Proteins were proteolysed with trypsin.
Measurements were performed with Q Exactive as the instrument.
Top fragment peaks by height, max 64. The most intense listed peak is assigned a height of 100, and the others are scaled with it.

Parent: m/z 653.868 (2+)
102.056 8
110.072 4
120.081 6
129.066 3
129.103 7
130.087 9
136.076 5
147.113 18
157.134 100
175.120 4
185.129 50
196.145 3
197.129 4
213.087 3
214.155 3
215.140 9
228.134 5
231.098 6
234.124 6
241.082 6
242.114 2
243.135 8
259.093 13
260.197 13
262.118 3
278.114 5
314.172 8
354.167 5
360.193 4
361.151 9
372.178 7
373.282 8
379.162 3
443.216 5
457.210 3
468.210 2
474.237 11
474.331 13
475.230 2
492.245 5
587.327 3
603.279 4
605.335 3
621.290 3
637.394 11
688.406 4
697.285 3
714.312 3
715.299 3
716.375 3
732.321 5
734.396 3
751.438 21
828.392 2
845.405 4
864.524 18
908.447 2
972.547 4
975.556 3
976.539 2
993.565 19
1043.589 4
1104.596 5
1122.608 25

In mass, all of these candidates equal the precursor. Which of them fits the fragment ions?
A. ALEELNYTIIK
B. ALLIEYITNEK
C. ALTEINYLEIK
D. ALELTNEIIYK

Answer: A, ALEELNYTIIK. Tally of matched b and y ions: 12 for A, 3 for B, 4 for C and 5 for D.

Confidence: almost certain
Assignments: 102.056 = immonium E | 129.103 = y1-H2O | 130.087 = y1-NH3 | 136.076 = immonium Y | 147.113 = y1 | 157.134 = a2 | 185.129 = b2 | 197.129 = internal TI-H2O | 215.140 = internal TI | 228.134 = internal LN | 231.098 = internal EE-CO | 241.082 = internal EE-H2O | 243.135 = internal LE | 259.093 = internal EE | 260.197 = y2 | 278.114 = internal NY | 314.172 = b3 | 354.167 = internal LEE-H2O | 361.151 = internal NYT-H2O | 372.178 = internal LEE | 373.282 = y3 | 379.162 = internal NYT | 443.216 = b4 | 474.331 = y4 | 492.245 = internal LNYT | 637.394 = y5 | 751.438 = y6 | 864.524 = y7 | 975.556 = y8-H2O | 976.539 = y8-NH3 | 993.565 = y8 | 1104.596 = y9-H2O | 1122.608 = y9